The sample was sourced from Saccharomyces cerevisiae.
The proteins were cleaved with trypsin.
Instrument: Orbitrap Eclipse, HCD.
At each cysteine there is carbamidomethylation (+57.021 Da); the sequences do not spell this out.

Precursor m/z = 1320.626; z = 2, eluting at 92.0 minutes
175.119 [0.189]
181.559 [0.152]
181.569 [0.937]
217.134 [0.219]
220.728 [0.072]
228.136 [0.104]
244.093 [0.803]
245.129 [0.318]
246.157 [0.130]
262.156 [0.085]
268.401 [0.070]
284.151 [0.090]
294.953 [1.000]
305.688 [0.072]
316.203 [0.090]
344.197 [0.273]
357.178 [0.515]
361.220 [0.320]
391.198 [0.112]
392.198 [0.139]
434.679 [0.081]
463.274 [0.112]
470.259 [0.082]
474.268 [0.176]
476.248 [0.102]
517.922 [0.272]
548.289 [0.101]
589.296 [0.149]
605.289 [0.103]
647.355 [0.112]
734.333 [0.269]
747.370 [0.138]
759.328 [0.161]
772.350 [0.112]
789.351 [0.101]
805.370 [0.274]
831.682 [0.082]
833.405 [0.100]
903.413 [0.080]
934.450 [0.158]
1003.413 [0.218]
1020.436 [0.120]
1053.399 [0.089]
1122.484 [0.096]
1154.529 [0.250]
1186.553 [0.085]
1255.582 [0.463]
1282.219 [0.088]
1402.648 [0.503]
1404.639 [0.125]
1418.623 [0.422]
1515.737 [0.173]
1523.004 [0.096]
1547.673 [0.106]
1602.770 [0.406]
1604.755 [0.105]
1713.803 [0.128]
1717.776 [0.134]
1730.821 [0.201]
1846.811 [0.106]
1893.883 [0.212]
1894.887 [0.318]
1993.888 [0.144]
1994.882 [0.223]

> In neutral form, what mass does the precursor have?
2639.237 Da; that is (m/z − 1.00728) times 2.

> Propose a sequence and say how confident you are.
* DQLINYYQSLFTGYTVEEDSVR (prob. 99%)

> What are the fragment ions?
y1 = 175.119, int. IN = 228.136, b2 = 244.093, y3-NH3 = 344.197, b3 = 357.178, y3 = 361.220, int. INY = 391.198, b4 = 470.259, y4 = 476.248, y5 = 605.289, y6 = 734.333, b6 = 747.370, y7 = 833.405, y8 = 934.450, y10 = 1154.529, y11 = 1255.582, y12 = 1402.648, y13 = 1515.737, y14 = 1602.770, y15-NH3 = 1713.803, y15 = 1730.821, y16 = 1893.883, y16+i = 1894.887

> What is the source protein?
Nuclear cap-binding protein complex subunit 1 (STO1, P34160), residues 556 to 577.